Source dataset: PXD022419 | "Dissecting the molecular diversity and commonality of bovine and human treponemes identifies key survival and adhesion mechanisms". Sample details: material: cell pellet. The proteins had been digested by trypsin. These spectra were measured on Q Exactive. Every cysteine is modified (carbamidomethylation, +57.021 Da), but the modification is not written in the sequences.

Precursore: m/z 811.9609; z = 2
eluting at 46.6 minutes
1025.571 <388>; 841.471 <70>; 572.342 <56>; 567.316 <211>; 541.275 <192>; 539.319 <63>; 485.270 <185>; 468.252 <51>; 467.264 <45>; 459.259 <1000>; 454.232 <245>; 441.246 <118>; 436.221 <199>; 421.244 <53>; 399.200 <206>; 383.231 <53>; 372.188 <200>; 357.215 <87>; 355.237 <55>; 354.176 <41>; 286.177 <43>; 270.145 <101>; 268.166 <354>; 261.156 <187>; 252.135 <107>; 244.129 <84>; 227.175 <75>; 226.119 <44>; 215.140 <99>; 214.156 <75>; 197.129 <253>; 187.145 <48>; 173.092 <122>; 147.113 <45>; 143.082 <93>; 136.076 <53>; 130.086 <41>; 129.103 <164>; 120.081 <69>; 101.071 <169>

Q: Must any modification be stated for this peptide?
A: Negative.

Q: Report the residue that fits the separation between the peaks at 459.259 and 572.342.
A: The peaks are 113.083 apart, matching leucine or isoleucine (L/I) with residue mass 113.084.

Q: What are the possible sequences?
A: LTAAQIPSPTAIPTNK, 0.99

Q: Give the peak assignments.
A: 101.071 [Imm-Q], 129.103 [y1-H2O], 130.086 [y1-NH3], 143.082 [int AA], 147.113 [y1], 173.092 [int TA], 187.145 [a2], 197.129 [b2-H2O], 215.140 [b2], 244.129 [y2-NH3], 252.135 [int PTA-H2O], 261.156 [y2], 268.166 [b3-H2O], 270.145 [int PTA], 286.177 [b3], 357.215 [b4], 372.188 [int TAAQ], 383.231 [int PTAI], 421.244 [y8^2], 441.246 [y4-H2O], 454.232 [int PSPTA], 459.259 [y4], 467.264 [b5-H2O], 468.252 [b5-NH3], 485.270 [b5], 567.316 [int PSPTAI], 572.342 [y5], 1025.571 [y10]

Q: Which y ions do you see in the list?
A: y1, y2, y4, y5, y8 and y10.